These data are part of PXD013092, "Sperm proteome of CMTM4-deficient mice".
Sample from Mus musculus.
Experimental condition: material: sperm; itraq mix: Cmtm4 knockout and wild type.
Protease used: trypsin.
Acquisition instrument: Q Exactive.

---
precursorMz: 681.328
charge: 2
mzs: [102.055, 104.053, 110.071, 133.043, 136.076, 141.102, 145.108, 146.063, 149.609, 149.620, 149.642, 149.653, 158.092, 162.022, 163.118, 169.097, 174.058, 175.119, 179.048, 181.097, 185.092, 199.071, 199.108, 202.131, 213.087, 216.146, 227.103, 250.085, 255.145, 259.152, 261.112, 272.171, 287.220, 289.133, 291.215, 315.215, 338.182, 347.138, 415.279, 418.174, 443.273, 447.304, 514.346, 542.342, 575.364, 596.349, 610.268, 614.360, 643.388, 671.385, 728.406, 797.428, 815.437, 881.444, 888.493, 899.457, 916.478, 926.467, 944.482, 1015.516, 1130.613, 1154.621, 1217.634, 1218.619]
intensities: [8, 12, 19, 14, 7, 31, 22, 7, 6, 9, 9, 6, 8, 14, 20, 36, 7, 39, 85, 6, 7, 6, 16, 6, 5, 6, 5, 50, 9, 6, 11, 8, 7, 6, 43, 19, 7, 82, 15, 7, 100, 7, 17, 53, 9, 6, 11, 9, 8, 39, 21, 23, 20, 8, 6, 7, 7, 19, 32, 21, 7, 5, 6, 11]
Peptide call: (itraq4)-GLQVEGSEAPAC(cam), firm, 99%
Mods: an iTRAQ 4-plex tag on the N-terminus and carbamidomethylation on C12 | Calculated mass: 1360.6415 Da | Explained intensity: 65% | Bond coverage: 11 of 11 | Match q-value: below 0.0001 | Species: Mus musculus | Order taken from the database: none
Ion assignments: {"y1+ +C(cam)": 179.048, "y2+ +A": 250.085, "y3+ +P": 347.138, "y4+ +A": 418.174, "b1+ +(itraq4)-G": 202.131, "b2+ +L": 315.215, "b3+ +Q": 443.273, "b4+ +V": 542.342, "b5+ +E": 671.385, "b6+ +G": 728.406, "b7+ +S": 815.437, "b8+ +E": 944.482, "b9+ +A": 1015.516, "b7-H2O+": 797.428, "b8-H2O+": 926.467, "a2+": 287.220, "a3+": 415.279, "a4+": 514.346, "a5+": 643.388, "int(AP-CO)": 141.102, "int(AP)": 169.097, "immonium E": 102.055, "immonium C(cam)": 133.043, "intact tag": 145.108}